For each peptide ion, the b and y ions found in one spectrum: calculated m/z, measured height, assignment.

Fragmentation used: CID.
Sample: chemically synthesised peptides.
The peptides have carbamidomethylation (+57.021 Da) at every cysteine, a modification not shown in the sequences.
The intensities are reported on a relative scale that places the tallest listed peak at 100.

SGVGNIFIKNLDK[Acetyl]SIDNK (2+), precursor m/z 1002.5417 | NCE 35
376.183 17 y3
415.194 8 b5
458.766 10 b9^2
489.267 12 y4
515.788 2 b10^2
528.278 16 b6
572.330 9 b11^2
576.299 24 y5
665.372 9 y11^2
675.346 4 b7
738.906 11 y12^2
746.404 98 y6
758.412 10 b14^2
788.430 29 b8
795.448 14 y13^2
814.954 11 b15^2
852.470 8 y14^2
861.431 23 y7
872.467 20 b16^2
880.981 21 y15^2
916.525 24 b9
929.489 9 b17^2
930.515 16 y16^2
974.515 84 y8
1030.568 13 b10
1088.558 56 y9
1143.652 20 b11
1216.653 80 y10
1258.679 100 b12
1329.737 38 y11
1428.785 30 b13
1476.806 63 y12
1515.817 14 b14
1589.890 12 y13
1628.901 21 b15
1703.933 2 y14
1743.928 49 b16
1760.954 2 y15
1857.970 4 b17
1860.023 1 y16

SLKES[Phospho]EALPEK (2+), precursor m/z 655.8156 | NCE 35
201.123 1 b2
276.155 4 y2
313.133 2 b5^2
329.218 3 b3
343.690 2 y6^2
373.208 100 y3
413.173 2 b7^2
458.261 10 b4
469.715 2 b8^2
486.292 19 y4
491.710 3 y8^2
518.242 1 b9^2
555.758 40 y9^2
557.329 21 y5
582.763 3 b10^2
612.300 5 y10^2
625.259 5 b5
686.372 8 y6
754.302 4 b6
825.339 6 b7
853.370 7 y7
938.423 49 b8
982.413 6 y8
1035.476 2 b9
1110.508 7 y9
1164.518 6 b10

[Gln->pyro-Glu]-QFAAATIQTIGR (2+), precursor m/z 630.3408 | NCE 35
232.140 58 y2
330.145 21 b3
345.224 20 y3
401.182 51 b4
430.253 1 y8^2
446.272 66 y4
465.772 10 y9^2
472.219 51 b5
501.291 9 y10^2
573.267 40 b6
574.331 100 y5
686.351 37 b7
687.415 65 y6
788.462 93 y7
814.409 13 b8
859.500 50 y8
915.457 21 b9
930.537 3 y9
1001.574 1 y10
1028.541 28 b10
1085.563 16 b11

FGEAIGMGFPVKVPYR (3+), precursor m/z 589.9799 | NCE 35
205.097 7 b2
331.703 3 y5^2
334.140 11 b3
405.177 16 b4
429.763 14 y7^2
435.235 5 y3
503.298 11 y8^2
518.261 20 b5
531.808 25 y9^2
534.303 12 y4
575.282 13 b6
597.329 6 y10^2
617.818 2 b12^2
625.839 100 y11^2
662.398 4 y5
667.352 2 b13^2
682.381 43 y12^2
706.323 4 b7
717.900 34 y13^2
761.467 2 y6
763.344 8 b8
782.421 40 y14^2
797.410 1 b15^2
810.932 18 y15^2
858.520 4 y7
910.413 2 b9

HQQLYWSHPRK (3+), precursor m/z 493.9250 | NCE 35
147.113 21 y1
197.595 16 b3^2
254.137 11 b4^2
266.125 16 b2
269.166 16 y4^2
312.682 11 y5^2
394.183 16 b3
400.267 100 y3
405.722 32 y6^2
428.709 16 b6^2
472.225 32 b7^2
487.254 74 y7^2
507.267 37 b4
537.326 32 y4
540.754 21 b8^2
543.796 16 y8^2
589.281 5 b9^2
607.825 58 y9^2
624.358 53 y5
667.331 21 b10^2
670.331 53 b5
671.854 63 y10^2
810.437 21 y6
856.410 11 b6
943.442 11 b7

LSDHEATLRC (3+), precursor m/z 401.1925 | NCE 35
179.048 3 y1
201.123 5 b2
275.144 3 y4^2
291.630 3 b5^2
327.148 4 b6^2
335.150 5 y2
375.184 1 y6^2
377.672 2 b7^2
434.214 1 b8^2
443.714 5 y7^2
448.234 8 y3
453.209 2 b4
501.227 39 y8^2
512.265 9 b9^2
544.743 100 y9^2
549.281 21 y4
620.318 3 y5
653.289 2 b6
749.361 1 y6

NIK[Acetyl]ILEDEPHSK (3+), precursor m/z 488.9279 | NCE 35
199.624 15 b3^2
228.134 6 b2
234.145 2 y2
256.166 2 b4^2
299.153 1 y5^2
356.667 6 y6^2
398.240 6 b3
421.188 2 y7^2
468.257 9 y4
477.730 26 y8^2
511.324 5 b4
534.272 14 y9^2
597.299 2 y5
619.325 100 y10^2
624.408 5 b5
675.867 4 y11^2
712.326 5 y6
753.451 2 b6
841.369 4 y7
868.477 2 b7
954.453 4 y8

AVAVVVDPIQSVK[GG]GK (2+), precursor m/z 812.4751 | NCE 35
242.150 8 b3
341.218 42 b4
440.287 46 b5
446.272 14 y3
485.788 4 y8^2
539.355 21 b6
543.301 3 y9^2
545.341 3 y4
592.835 3 y10^2
632.373 14 y5
642.370 13 y11^2
654.382 19 b7
691.904 17 y12^2
727.422 21 y13^2
739.422 2 b14^2
751.435 1 b8
760.431 10 y6
864.519 4 b9
873.515 2 y7
970.568 99 y8
992.578 7 b10
1079.609 2 b11
1085.595 100 y9
1178.678 3 b12
1184.663 74 y10
1283.732 40 y11
1382.800 4 y12
1420.816 12 b13
1453.837 1 y13
1477.837 2 b14

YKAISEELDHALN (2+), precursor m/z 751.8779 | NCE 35
246.145 2 y2
292.166 8 b2
341.680 6 y6^2
363.203 7 b3
454.241 6 y4
476.287 8 b4
563.319 4 b5
569.268 4 y5
593.791 10 b10^2
629.309 33 b11^2
670.346 6 y12^2
682.352 9 y6
685.851 100 b12^2
692.361 4 b6
811.394 6 y7
821.404 4 b7
934.488 5 b8
940.437 4 y8
1027.469 21 y9
1049.515 8 b9
1140.553 8 y10
1186.574 4 b10
1211.590 18 y11
1257.611 5 b11
1370.695 2 b12

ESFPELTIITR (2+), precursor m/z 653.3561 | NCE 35
217.082 1 b2
276.167 9 y2
364.150 5 b3
389.251 26 y3
471.785 100 y8^2
502.335 25 y4
545.319 40 y9^2
603.382 37 y5
703.330 3 b6
716.466 13 y6
804.377 2 b7
845.509 5 y7
917.461 1 b8
942.562 60 y8
1030.546 1 b9
1089.630 3 y9